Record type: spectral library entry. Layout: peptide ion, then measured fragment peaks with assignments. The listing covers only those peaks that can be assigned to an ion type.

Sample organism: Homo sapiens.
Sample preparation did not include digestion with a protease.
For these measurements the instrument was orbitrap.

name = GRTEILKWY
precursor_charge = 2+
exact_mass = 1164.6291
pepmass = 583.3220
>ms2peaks
mz 84.082 abund 41 [immonium K-17]
mz 86.097 abund 190 [immonium L/I]
mz 136.076 abund 134 [immonium Y]
mz 159.092 abund 336 [immonium W]
mz 197.104 abund 24 [b2-17]
mz 214.130 abund 26 [b2]
mz 368.163 abund 179 [y2]
mz 444.221 abund 48 [b4]
mz 483.781 abund 61 [b8-18^2]
mz 557.307 abund 62 [b5]
mz 642.395 abund 59 [a6]
mz 670.389 abund 409 [b6]
mz 798.485 abund 999 [b7]
mz 956.572 abund 269 [a8]
mz 984.566 abund 497 [b8]
ID confidence: firm

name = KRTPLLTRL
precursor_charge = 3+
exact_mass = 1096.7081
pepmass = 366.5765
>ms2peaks
mz 84.082 abund 172 [immonium K-17]
mz 86.097 abund 999 [immonium L/I]
mz 132.102 abund 241 [y1]
mz 360.901 abund 43 [precursor-17^3]
mz 369.224 abund 50 [b3-17]
mz 389.252 abund 558 [y3]
mz 502.336 abund 800 [y4]
mz 579.363 abund 127 [b5-17]
mz 615.419 abund 83 [y5]
mz 1097.717 abund 102 [precursor]
ID confidence: firm

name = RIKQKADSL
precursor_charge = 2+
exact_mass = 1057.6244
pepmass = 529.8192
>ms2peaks
mz 84.081 abund 15 [immonium K-17]
mz 86.097 abund 16 [immonium L/I]
mz 219.134 abund 19 [y2]
mz 327.723 abund 14 [b5^2]
mz 354.237 abund 18 [b6-18^2]
mz 398.287 abund 11 [b3]
mz 412.244 abund 10 [b7-17^2]
mz 526.345 abund 12 [b4]
mz 654.440 abund 25 [b5]
mz 725.478 abund 45 [b6]
mz 840.504 abund 167 [b7]
mz 909.526 abund 32 [b8-18]
mz 927.537 abund 110 [b8]
mz 1058.630 abund 999 [precursor]
ID confidence: firm

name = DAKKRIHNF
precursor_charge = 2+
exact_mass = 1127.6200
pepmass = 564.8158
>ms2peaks
mz 263.102 abund 14 [y2-17]
mz 280.130 abund 19 [y2]
mz 417.188 abund 10 [y3]
mz 555.812 abund 16 [precursor-18^2]
mz 686.372 abund 19 [y5]
mz 814.470 abund 42 [y6]
mz 849.507 abund 118 [b7]
mz 942.572 abund 65 [y7]
mz 946.523 abund 28 [b8-17]
mz 963.549 abund 93 [b8]
mz 996.574 abund 19 [y8-17]
mz 1013.601 abund 96 [y8]
mz 1128.636 abund 999 [precursor]
ID confidence: firm